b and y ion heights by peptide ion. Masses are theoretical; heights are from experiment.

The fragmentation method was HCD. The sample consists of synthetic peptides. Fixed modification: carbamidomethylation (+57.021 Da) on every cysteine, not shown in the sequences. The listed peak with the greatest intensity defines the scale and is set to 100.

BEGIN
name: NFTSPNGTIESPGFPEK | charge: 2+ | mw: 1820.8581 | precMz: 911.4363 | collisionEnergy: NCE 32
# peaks
1. 147.113 7.0 = y1+
2. 262.119 70.0 = b2+
3. 276.155 6.0 = y2+
4. 363.166 17.0 = b3+
5. 373.208 100.0 = y3+
6. 450.198 2.0 = b4+
7. 520.277 8.0 = y4+
8. 577.298 7.0 = y5+
9. 674.351 94.0 = y6+
10. 686.841 36.0 = y13++
11. 730.357 10.0 = y14++
12. 761.383 50.0 = y7+
13. 854.415 2.0 = y16++
14. 890.425 31.0 = y8+
15. 1003.509 23.0 = y9+
16. 1104.557 13.0 = y10+
17. 1161.579 28.0 = y11+
18. 1275.622 15.0 = y12+
19. 1372.674 95.0 = y13+
20. 1459.706 27.0 = y14+
21. 1560.754 17.0 = y15+
END

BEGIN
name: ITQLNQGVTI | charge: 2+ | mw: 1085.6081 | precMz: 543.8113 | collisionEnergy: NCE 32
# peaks
1. 132.102 38.0 = y1+
2. 215.139 29.0 = b2+
3. 233.150 100.0 = y2+
4. 343.198 17.0 = b3+
5. 456.282 7.0 = b4+
6. 570.325 4.0 = b5+
7. 698.383 5.0 = b6+
8. 755.405 15.0 = b7+
9. 854.473 7.0 = b8+
10. 955.521 3.0 = b9+
END

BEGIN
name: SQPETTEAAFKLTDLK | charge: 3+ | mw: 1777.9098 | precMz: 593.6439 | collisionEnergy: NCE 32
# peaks
1. 147.113 20.0 = y1+
2. 216.098 82.0 = b2+
3. 260.197 63.0 = y2+
4. 375.224 5.0 = y3+
5. 432.763 2.0 = y7++
6. 468.282 1.0 = y8++
7. 476.271 11.0 = y4+
8. 503.800 4.0 = y9++
9. 568.322 3.0 = y10++
10. 589.356 15.0 = y5+
11. 618.845 8.0 = y11++
12. 669.369 31.0 = y12++
13. 717.451 10.0 = y6+
14. 733.891 17.0 = y13++
15. 782.417 100.0 = y14++
16. 864.519 13.0 = y7+
17. 935.556 15.0 = y8+
18. 1006.593 21.0 = y9+
19. 1135.636 11.0 = y10+
20. 1236.683 10.0 = y11+
21. 1337.731 16.0 = y12+
22. 1466.774 4.0 = y13+
END

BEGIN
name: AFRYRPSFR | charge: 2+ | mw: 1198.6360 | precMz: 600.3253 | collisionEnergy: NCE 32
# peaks
1. 175.119 100.0 = y1+
2. 219.113 18.2 = b2+
3. 322.187 6.1 = y2+
4. 375.214 36.4 = b3+
5. 439.735 12.1 = b7++
6. 506.272 69.7 = y4+
7. 513.269 27.3 = b8++
8. 538.277 9.1 = b4+
9. 694.378 18.2 = b5+
10. 825.437 21.2 = y6+
11. 1025.532 15.1 = b8+
END

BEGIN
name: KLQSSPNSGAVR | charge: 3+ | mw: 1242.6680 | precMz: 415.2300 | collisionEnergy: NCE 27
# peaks
1. 173.116 4.0 = y3++
2. 175.119 27.0 = y1+
3. 201.627 2.0 = y4++
4. 242.186 5.0 = b2+
5. 245.143 6.0 = y5++
6. 272.658 2.0 = b5++
7. 274.187 36.0 = y2+
8. 321.184 2.0 = b6++
9. 345.224 43.0 = y3+
10. 350.690 38.0 = y7++
11. 370.245 17.0 = b3+
12. 394.206 9.0 = y8++
13. 402.246 90.0 = y4+
14. 421.722 7.0 = b8++
15. 457.277 14.0 = b4+
16. 489.278 100.0 = y5+
17. 501.752 6.0 = y10++
18. 544.309 89.0 = b5+
19. 603.321 30.0 = y6+
20. 641.362 3.0 = b6+
21. 700.374 12.0 = y7+
22. 755.405 28.0 = b7+
END

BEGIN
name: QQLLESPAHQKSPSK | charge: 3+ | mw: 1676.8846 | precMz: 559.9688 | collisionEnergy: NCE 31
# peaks
1. 147.113 15.0 = y1+
2. 234.145 3.0 = y2+
3. 257.124 11.0 = b2+
4. 331.198 21.0 = y3+
5. 370.208 3.0 = b3+
6. 406.225 19.0 = y7++
7. 418.230 14.0 = y4+
8. 441.743 2.0 = y8++
9. 490.270 46.0 = y9++
10. 533.786 96.0 = y10++
11. 546.325 14.0 = y5+
12. 598.307 89.0 = y11++
13. 654.849 100.0 = y12++
14. 674.383 19.0 = y6+
15. 711.391 83.0 = y13++
16. 766.397 5.0 = b14++
17. 811.442 13.0 = y7+
18. 882.479 7.0 = y8+
19. 979.532 15.0 = y9+
20. 1066.564 3.0 = y10+
END

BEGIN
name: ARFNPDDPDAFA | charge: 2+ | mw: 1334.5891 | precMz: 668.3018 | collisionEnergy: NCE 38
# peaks
1. 228.146 5.0 = b2+
2. 237.123 33.0 = y2+
3. 351.172 2.0 = b6++
4. 375.214 3.0 = b3+
5. 408.685 3.0 = b7++
6. 489.257 30.0 = b4+
7. 520.240 1.0 = y5+
8. 550.244 1.0 = b10++
9. 586.310 1.0 = b5+
10. 701.337 27.0 = b6+
11. 816.363 100.0 = b7+
12. 1028.443 59.0 = b9+
13. 1099.480 17.0 = b10+
END

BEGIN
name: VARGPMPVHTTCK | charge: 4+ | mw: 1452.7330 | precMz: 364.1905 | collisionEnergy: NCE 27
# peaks
1. 147.113 8.0 = y1+
2. 171.113 3.0 = b2+
3. 192.621 3.0 = b4++
4. 241.148 4.0 = b5++
5. 281.478 2.0 = y7+++
6. 306.668 4.0 = b6++
7. 307.143 12.0 = y2+
8. 323.652 40.0 = y5++
9. 355.194 3.0 = b7++
10. 373.187 4.0 = y6++
11. 384.235 8.0 = b4+
12. 408.191 12.0 = y3+
13. 421.713 33.0 = y7++
14. 428.550 6.0 = y11+++
15. 452.229 100.0 = y12+++
16. 487.233 2.0 = y8++
17. 509.239 31.0 = y4+
18. 564.270 2.0 = y10++
19. 612.329 4.0 = b6+
20. 646.298 44.0 = y5+
21. 654.321 2.0 = b12++
22. 709.381 29.0 = b7+
23. 745.366 11.0 = y6+
24. 842.419 7.0 = y7+
END